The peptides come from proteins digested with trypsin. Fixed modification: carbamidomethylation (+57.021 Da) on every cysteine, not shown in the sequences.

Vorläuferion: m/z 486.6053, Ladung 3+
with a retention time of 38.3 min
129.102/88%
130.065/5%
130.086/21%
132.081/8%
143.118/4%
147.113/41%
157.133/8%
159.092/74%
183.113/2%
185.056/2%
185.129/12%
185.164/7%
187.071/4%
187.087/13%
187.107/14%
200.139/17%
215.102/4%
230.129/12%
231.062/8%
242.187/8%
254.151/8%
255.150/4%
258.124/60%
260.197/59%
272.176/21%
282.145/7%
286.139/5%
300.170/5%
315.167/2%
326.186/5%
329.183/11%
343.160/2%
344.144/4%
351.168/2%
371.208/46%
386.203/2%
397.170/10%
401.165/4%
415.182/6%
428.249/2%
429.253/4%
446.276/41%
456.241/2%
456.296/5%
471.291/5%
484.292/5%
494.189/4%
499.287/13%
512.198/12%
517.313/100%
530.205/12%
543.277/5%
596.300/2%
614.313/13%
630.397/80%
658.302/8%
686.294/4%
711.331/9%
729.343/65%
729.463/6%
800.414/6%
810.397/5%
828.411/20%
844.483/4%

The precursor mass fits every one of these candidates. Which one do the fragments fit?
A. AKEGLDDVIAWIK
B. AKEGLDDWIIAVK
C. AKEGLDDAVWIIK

AKEGLDDVIAWIK, choice A. b and y ions that find a matching peak: 13 for A, 9 for B and 11 for C.

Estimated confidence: very high
Peak identities:
129.10  y1-H2O
130.09  y1-NH3
147.11  y1
157.13  IA-CO internal
159.09  imm W
183.11  b2-NH3
185.13  IA internal
187.07  EG internal
187.11  DV-CO internal
200.14  b2
215.10  DV internal
230.13  AW-CO internal
231.06  DD internal
242.19  y2-H2O
258.12  AW internal
260.20  y2
272.18  WI-CO internal
286.14  GLD internal
300.17  WI internal
315.17  KEG internal
329.18  b3
344.14  LDD internal
371.21  IAW internal
386.20  b4
401.17  GLDD internal
415.18  EGLD internal
428.25  KEGL internal
429.25  y3-NH3
446.28  y3
471.29  a5
484.29  IAWI internal
499.29  b5
517.31  y4
596.30  b6-H2O
614.31  b6
630.40  y5
711.33  b7-H2O
729.34  b7
729.46  y6
800.41  a8
810.40  b8-H2O
828.41  b8